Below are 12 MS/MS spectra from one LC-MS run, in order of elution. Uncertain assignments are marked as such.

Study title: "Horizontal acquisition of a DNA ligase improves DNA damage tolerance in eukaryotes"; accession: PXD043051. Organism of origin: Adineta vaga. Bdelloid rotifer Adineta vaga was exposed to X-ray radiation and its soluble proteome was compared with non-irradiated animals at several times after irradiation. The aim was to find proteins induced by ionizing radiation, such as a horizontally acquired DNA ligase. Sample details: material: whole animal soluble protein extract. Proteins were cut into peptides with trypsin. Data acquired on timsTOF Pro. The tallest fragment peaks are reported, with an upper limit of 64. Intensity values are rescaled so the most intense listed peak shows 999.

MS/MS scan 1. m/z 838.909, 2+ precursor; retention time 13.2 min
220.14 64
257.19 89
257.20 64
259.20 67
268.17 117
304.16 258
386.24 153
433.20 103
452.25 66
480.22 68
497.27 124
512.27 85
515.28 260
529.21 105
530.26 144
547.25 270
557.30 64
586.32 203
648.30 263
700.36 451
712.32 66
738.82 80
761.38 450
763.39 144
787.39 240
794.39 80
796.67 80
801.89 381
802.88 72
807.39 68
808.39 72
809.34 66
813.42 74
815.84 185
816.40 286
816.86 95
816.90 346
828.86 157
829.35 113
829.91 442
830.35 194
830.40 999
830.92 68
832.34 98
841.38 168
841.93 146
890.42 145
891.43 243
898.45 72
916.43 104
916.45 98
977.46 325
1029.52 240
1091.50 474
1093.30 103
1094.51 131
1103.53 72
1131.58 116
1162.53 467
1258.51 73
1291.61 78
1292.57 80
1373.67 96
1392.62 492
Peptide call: K[Carbamidomethyl]VTEANSELTNEER, probability 0.60 / [Carbamidomethyl]-KVTEANSELTNEER, probability 0.15 / something else, probability 0.25
The site of the modification is ambiguous.
Annotated peaks for the leading candidate:
257.20  a2
268.17  b2-NH3
304.16  y2
386.24  b3
433.20  y3
497.27  b4-H2O
515.28  b4
547.25  y4
586.32  b5
648.30  y5
700.36  b6
761.38  y6
787.39  b7
829.91  precursor-H2O 2+
830.40  precursor-NH3 2+
890.42  y7
916.43  b8
977.46  y8
1029.52  b9
1091.50  y9
1162.53  y10
1373.67  b12
1392.62  y12

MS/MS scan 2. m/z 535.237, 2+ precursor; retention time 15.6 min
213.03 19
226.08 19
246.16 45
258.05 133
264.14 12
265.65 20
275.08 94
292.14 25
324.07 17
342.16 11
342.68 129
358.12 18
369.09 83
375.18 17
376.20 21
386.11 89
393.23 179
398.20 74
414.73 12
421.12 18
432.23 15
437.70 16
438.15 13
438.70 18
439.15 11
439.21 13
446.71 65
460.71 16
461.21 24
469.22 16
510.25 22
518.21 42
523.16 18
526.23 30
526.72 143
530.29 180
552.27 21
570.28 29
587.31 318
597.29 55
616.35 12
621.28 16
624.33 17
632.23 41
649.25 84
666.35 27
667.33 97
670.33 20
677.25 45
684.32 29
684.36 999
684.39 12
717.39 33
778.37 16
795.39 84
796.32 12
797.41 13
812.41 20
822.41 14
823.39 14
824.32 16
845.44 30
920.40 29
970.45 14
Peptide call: C[Carbamidomethyl]NQ[Ammonia-loss]PGHFAR, probability 0.75 / something else, probability 0.25
Annotated peaks:
226.08  internal NQ[Ammonia-loss]
246.16  y2
258.05  b2-NH3
265.65  y4 2+
275.08  b2
292.14  internal PGH
342.16  internal GHF
342.68  y6 2+
358.12  a3
369.09  b3-NH3
376.20  y3-NH3
386.11  b3
393.23  y3
398.20  y7 2+
439.21  internal PGHF
446.71  y8-NH3 2+
510.25  internal PGHFA
523.16  b5-NH3
526.23  precursor-H2O 2+
526.72  precursor-NH3 2+
530.29  y4
570.28  y5-NH3
587.31  y5
649.25  a6
667.33  y6-NH3
677.25  b6
684.36  y6
778.37  y7-NH3
795.39  y7
796.32  a7
824.32  b7

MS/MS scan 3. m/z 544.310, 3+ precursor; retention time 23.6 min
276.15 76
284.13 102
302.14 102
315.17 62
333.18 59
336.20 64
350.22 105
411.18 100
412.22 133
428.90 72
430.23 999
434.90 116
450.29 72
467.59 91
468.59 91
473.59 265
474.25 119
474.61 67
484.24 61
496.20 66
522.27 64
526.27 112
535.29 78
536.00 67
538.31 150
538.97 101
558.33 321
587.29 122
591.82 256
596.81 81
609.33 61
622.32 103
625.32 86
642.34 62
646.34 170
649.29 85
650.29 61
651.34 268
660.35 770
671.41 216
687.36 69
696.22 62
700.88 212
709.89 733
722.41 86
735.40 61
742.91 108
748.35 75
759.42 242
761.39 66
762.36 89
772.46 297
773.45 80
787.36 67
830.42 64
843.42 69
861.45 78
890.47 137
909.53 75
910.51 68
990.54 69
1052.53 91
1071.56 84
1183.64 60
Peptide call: no peptide assigned

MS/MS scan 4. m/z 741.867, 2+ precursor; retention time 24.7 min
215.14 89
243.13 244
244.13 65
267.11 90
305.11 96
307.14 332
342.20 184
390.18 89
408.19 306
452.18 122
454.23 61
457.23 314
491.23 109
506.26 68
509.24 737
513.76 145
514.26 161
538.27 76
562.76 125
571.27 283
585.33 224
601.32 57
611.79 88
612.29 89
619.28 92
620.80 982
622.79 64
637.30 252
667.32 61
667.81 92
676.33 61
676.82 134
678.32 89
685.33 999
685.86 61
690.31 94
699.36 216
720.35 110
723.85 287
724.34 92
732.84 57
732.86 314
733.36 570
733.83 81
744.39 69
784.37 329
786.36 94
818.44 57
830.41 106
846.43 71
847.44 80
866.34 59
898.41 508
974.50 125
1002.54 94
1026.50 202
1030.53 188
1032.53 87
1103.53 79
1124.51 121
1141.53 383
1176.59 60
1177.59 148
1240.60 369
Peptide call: IEVDKNFQTTC[Carbamidomethyl]K, probability 0.75 / something else, probability 0.25
Annotated peaks:
215.14  a2
243.13  b2
307.14  y2
342.20  b3
390.18  y3-H2O
408.19  y3
457.23  b4
491.23  y4-H2O
509.24  y4
513.76  y8 2+
514.26  y8 2+ 13C
571.27  y9 2+
585.33  b5
611.79  y10-H2O 2+
612.29  y10-NH3 2+
620.80  y10 2+
637.30  y5
685.33  y11 2+
699.36  b6
732.86  precursor-H2O 2+
733.36  precursor-NH3 2+
784.37  y6
818.44  a7
846.43  b7
898.41  y7
974.50  b8
1026.50  y8
1124.51  y9-NH3
1141.53  y9
1176.59  b10
1240.60  y10

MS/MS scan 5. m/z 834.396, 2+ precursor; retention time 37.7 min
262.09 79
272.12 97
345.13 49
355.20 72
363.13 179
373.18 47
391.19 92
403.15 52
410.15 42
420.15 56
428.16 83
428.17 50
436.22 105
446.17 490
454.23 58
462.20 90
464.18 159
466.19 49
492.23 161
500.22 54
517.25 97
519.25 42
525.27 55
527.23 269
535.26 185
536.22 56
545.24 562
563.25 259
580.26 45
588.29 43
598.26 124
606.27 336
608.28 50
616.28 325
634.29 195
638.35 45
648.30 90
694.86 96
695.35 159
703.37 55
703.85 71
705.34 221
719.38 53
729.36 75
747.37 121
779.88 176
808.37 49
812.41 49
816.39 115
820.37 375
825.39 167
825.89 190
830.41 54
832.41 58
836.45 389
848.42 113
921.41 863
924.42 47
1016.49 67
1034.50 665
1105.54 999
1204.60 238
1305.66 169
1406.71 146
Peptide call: TC[Carbamidomethyl]STIALTDVNSED[Methyl]K, probability 0.40 / TC[Carbamidomethyl]STIALTDVNSE[Methyl]DK, probability 0.25 / TC[Carbamidomethyl]TSIALTDVNSE[Methyl]DK, probability 0.20 / something else, probability 0.15
Annotated peaks for the leading candidate:
262.09  b2
462.20  internal C[Carbamidomethyl]STI
492.23  y4
535.26  a5
545.24  b5-H2O
563.25  b5
606.27  y5
616.28  b6-H2O
634.29  b6
694.86  y13-H2O 2+
695.35  y13-NH3 2+
703.85  y13 2+
705.34  y6
719.38  a7
729.36  b7-H2O
747.37  b7
820.37  y7
825.39  precursor-H2O 2+
825.89  precursor-NH3 2+
830.41  b8-H2O
848.42  b8
921.41  y8
1016.49  y9-H2O
1034.50  y9
1105.54  y10
1406.71  y13

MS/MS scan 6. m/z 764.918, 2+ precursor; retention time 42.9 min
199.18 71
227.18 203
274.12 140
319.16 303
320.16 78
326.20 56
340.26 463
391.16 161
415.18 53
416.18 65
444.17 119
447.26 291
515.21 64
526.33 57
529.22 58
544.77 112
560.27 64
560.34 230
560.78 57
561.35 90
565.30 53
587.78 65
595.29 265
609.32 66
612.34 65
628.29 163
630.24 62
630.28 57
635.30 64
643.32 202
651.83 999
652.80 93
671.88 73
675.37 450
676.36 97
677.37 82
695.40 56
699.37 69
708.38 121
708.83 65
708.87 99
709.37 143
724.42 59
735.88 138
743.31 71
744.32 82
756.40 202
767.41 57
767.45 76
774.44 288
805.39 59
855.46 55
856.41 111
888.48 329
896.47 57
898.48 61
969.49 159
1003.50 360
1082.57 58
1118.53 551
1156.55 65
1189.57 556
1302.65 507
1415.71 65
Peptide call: LILADDNVDIKGDK, probability 0.99
Modified residues: none; Cleavages seen: 11 of 13
Annotated peaks:
199.18  a2
227.18  b2
319.16  y3
340.26  b3
415.18  internal LADD
444.17  internal DDNV
447.26  y4
526.33  b5
560.34  y5
595.29  y11 2+
643.32  y12-NH3 2+
651.83  y12 2+
675.37  y6
699.37  y13-H2O 2+
708.38  y13 2+
756.40  precursor-NH3 2+
774.44  y7
888.48  y8
969.49  b9
1003.50  y9
1082.57  b10
1118.53  y10
1189.57  y11
1302.65  y12
1415.71  y13

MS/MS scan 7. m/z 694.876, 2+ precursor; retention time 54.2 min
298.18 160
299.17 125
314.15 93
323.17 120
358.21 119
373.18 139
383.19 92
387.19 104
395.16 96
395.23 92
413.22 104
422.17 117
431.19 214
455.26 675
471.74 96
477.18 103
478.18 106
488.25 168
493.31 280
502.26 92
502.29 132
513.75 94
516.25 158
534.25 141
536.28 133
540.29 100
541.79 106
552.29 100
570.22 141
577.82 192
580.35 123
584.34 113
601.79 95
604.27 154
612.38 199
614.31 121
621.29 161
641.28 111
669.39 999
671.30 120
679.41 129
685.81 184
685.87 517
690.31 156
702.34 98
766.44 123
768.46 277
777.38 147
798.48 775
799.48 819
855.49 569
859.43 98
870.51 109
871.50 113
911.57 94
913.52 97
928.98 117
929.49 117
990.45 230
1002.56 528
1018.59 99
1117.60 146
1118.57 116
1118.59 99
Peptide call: ATVDFSVGPKPISA, probability 0.90
Modified residues: none; Cleavages seen: 6 of 13
Annotated peaks:
298.18  internal PIS
387.19  b4
516.25  b5-H2O
534.25  b5
541.79  b11-NH3 2+
612.38  y6
621.29  b6
669.39  y7
685.87  precursor-H2O 2+
702.34  b7-H2O
768.46  y8
777.38  b8
855.49  y9
1002.56  y10
1117.60  y11

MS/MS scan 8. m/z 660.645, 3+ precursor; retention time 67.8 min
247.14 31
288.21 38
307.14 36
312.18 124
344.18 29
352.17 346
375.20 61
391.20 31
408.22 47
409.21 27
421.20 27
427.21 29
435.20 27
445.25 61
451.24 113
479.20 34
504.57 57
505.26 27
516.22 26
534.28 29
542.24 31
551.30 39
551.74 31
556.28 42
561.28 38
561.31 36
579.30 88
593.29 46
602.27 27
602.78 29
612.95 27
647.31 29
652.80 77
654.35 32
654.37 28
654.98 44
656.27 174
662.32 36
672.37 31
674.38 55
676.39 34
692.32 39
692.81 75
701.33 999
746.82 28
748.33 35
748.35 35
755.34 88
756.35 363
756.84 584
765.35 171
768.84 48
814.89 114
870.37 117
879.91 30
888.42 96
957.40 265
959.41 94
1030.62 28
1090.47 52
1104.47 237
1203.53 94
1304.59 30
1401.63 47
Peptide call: GFFVQPTVFSDVNDN[Deamidated]HR, probability 0.99
Modified residues: deamidation on N15; Cleavages seen: 14 of 16
Annotated peaks:
247.14  internal FV
312.18  y2
352.17  b3
375.20  internal FVQ
427.21  y3
445.25  internal PTVF
451.24  b4
479.20  y8 2+
542.24  y4
551.30  a5
561.28  b5-H2O
579.30  b5
602.27  y10 2+
602.78  y10 2+ 13C
647.31  internal PTVFSD
652.80  y11 2+
656.27  y5
692.32  y12-H2O 2+
692.81  y12-NH3 2+
701.33  y12 2+
755.34  y6
756.35  y13-H2O 2+
756.84  y13-NH3 2+
765.35  y13 2+
814.89  y14 2+
870.37  y7
879.91  y15-NH3 2+
888.42  y15 2+
957.40  y8
1104.47  y9
1203.53  y10
1304.59  y11
1401.63  y12

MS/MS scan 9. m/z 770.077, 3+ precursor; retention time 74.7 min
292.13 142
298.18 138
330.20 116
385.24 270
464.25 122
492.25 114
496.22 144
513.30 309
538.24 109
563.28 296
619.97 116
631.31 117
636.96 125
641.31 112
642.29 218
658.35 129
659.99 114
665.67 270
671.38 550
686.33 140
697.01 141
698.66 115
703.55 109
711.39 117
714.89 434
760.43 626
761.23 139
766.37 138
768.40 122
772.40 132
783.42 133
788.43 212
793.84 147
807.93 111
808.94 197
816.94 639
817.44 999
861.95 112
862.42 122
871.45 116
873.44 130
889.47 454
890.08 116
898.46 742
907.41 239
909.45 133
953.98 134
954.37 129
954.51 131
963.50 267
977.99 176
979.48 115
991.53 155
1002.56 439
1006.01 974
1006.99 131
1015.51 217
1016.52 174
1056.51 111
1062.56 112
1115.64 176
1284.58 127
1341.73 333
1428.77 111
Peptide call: SLLSQFGFSPELLENE[Methyl]SIKR, probability 0.15 / SLLSQFGFSPELIENE[Methyl]SIKR, probability 0.15 / SLLSQFGFSPELLENESIK[Methyl]R, probability 0.05 / something else, probability 0.65
Annotated peaks for the leading candidate:
292.13  internal GFS
658.35  b6-H2O
671.38  y11 2+
714.89  y12 2+
760.43  y6
788.43  y13 2+
807.93  y14-H2O 2+
816.94  y14 2+
817.44  y14 2+ 13C
871.45  y7-H2O
889.47  y7
954.51  y16 2+
1002.56  y8
1115.64  y9
1341.73  y11
1428.77  y12

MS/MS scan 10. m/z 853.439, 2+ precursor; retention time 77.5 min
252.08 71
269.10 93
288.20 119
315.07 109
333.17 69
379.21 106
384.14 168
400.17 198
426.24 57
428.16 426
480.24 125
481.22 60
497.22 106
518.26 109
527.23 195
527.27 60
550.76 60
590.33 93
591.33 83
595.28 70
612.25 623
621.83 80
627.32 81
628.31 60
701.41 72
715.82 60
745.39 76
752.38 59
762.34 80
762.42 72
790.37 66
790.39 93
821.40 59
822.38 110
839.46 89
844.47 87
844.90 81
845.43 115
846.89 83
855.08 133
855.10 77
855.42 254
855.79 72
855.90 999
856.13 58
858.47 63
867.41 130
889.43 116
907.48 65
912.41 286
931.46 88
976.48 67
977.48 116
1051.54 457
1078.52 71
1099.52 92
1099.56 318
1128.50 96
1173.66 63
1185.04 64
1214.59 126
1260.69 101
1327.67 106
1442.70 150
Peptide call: C[Carbamidomethyl]D[Dehydrated]GIVKPDIVFFGEK, probability 0.85 / something else, probability 0.15
Modified residues: carbamidomethylation on C1 and dehydration on D2; Cleavages seen: 8 of 14
Annotated peaks:
315.07  b3
400.17  a4
428.16  b4
480.24  y4
527.23  b5
590.33  y10 2+
627.32  y5
752.38  b7
839.46  y7
844.90  precursor-NH3 2+
867.41  b8
1051.54  y9
1260.69  y11-H2O

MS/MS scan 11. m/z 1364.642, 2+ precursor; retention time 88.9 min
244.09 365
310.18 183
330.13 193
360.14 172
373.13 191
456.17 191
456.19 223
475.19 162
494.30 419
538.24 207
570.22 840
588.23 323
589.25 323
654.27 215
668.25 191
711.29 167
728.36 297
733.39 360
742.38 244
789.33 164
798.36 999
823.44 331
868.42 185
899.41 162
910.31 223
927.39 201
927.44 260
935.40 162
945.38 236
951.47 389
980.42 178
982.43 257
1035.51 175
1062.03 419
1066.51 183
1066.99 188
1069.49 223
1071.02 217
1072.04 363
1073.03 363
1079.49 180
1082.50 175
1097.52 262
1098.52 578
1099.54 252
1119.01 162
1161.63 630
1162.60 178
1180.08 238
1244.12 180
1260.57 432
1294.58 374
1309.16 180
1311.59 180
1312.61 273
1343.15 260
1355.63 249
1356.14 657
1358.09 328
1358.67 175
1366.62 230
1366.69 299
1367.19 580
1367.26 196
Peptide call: unidentified

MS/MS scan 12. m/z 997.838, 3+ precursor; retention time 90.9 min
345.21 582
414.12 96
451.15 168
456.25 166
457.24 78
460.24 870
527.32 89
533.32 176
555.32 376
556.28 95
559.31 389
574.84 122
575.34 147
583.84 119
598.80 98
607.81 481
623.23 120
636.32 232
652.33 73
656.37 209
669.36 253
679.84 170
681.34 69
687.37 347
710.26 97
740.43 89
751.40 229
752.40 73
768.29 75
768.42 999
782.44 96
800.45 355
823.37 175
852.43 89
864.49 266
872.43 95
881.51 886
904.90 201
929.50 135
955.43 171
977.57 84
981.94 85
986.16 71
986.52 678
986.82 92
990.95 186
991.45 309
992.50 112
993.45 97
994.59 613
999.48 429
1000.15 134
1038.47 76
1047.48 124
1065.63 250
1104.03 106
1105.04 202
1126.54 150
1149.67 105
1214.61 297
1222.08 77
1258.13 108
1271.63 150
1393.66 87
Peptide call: IVENVNVIIATYGDDSGPM[Oxidation]GELQVDPTK as its M+1 isotope, probability 0.70 / IVENVNVIIATYGDDSGP[Oxidation]MGELQVDPTK as its M+1 isotope, probability 0.30
The site of the modification is ambiguous.
Annotated peaks for the leading candidate:
345.21  y3
451.15  internal YGDD
456.25  b4
460.24  y4
527.32  a5
555.32  b5
559.31  y5
652.33  b6-NH3
669.36  b6
687.37  y6
740.43  a7
751.40  b7-NH3
768.42  b7
782.44  y7-H2O
800.45  y7
864.49  b8-NH3
881.51  b8
929.50  y8
977.57  b9-NH3
986.52  y9
994.59  b9
1065.63  b10